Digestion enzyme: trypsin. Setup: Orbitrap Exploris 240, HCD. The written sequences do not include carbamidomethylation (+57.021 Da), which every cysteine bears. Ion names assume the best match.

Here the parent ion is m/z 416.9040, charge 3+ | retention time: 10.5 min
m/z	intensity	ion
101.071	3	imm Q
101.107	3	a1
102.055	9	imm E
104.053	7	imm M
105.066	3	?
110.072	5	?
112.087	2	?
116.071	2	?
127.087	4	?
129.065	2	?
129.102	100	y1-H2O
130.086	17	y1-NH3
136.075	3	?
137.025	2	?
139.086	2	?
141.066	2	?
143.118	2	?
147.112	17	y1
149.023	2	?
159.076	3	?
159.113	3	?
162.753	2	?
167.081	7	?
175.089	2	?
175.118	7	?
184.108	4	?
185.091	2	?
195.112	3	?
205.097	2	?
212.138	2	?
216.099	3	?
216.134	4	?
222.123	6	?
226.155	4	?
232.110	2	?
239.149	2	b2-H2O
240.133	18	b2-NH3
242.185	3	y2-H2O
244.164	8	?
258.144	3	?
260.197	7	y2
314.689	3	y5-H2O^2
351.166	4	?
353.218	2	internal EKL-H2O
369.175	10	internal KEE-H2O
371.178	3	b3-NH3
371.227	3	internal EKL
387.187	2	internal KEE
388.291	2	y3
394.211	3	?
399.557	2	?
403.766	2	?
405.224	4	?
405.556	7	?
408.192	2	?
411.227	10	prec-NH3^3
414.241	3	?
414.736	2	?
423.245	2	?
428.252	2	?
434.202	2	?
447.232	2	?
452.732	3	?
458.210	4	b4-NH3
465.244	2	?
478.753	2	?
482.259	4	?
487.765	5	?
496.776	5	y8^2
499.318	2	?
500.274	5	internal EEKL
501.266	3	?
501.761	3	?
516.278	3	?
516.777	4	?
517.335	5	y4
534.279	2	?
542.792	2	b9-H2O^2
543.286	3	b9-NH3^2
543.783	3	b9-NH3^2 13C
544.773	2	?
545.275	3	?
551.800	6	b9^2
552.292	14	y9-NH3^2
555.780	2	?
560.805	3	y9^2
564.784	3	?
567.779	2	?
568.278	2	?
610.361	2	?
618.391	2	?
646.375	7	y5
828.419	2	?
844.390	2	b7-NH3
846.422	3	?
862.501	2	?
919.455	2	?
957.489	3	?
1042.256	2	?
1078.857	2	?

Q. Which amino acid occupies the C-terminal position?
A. Residue: lysine (K).

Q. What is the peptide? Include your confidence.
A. KQMSKEEKLK, 0.99

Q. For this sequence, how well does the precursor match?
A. Computed m/z 416.9042, giving -0.5 ppm error.